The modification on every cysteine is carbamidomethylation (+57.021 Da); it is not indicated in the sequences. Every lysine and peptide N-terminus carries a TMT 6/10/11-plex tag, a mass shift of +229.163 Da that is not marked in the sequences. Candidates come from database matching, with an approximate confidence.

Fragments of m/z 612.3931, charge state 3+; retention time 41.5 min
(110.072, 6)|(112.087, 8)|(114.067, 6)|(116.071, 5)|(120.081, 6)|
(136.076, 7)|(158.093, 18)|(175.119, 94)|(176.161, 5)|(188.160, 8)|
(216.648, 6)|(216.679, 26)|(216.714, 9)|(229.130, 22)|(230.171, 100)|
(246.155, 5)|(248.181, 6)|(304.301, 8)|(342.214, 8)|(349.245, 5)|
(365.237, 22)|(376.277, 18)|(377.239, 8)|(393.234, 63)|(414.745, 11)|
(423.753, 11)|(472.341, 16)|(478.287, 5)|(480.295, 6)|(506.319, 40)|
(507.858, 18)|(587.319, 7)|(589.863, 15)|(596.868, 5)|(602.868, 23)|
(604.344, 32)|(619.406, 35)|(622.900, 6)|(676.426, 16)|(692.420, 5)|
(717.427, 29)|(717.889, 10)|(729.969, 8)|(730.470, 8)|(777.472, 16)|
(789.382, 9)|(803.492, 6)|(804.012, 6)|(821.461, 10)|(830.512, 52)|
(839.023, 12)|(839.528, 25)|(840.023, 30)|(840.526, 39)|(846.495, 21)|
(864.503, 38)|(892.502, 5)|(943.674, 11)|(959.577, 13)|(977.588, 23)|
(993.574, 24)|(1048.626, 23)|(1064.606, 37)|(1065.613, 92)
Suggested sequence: FTITEAPIKK
Estimated confidence: 90%
PTMs: only the fixed ones | Monoisotopic mass: 1834.1537 Da | Precursor mass error: +2.1 ppm | Share of listed intensity explained: 21% | Taxon: Rattus norvegicus | Observed mass: 1834.157 Da | Residues the ladder does not order: P7-K9
What each peak is: 230.171: tag ion, 864.503: a_6, 376.277: y_1, 507.858: y_5++, 472.341: y_4++, 943.674: y_4, 821.461: b_5, 730.470: y_9++ M+1, 729.969: y_9++, 377.239: b_1, 622.900: y_7++, 120.081: F immonium, 892.502: b_6, 692.420: b_4, 478.287: b_2, 349.245: a_1

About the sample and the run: Species: Rattus norvegicus. Sample conditions: material: adenohypophysis; multiplexed conditions: negative control and GnRH (gonadorelin) treated. Digestion of the proteins employed trypsin. The measurements used Q Exactive HF as the mass spectrometer and HCD for fragmentation.